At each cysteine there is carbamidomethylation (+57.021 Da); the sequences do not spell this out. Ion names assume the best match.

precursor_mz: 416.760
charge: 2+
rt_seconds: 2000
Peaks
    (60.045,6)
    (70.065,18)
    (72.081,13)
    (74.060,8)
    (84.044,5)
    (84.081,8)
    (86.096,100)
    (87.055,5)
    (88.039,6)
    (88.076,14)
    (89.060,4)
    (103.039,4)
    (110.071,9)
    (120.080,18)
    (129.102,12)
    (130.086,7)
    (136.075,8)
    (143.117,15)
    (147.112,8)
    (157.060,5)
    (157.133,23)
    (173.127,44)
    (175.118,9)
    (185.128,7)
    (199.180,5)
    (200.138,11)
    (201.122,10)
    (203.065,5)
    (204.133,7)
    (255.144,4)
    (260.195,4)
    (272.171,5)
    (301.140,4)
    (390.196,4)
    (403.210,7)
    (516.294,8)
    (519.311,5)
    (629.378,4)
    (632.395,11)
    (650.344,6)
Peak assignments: 147.112 [y1 +K] | 260.195 [y2 +L] | 519.311 [y5 +AST] | 632.395 [y6 +L] | 201.122 [b2 +SI] | 129.102 [y1-H2O] | 130.086 [y1-NH3] | 60.045 [a1] | 173.127 [a2] | 157.133 [internal-LA-CO] | 185.128 [internal-LA] | 74.060 [imm(T)] | 84.081 [imm(K-NH3)] | 86.096 [imm(L/I)]
Assignment: SILASTLK
How sure: 0.65
Neutral mass: 831.505 Da

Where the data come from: Conditions of this sample: material: lung. Proteins were digested with trypsin. Which fragmentation method? HCD.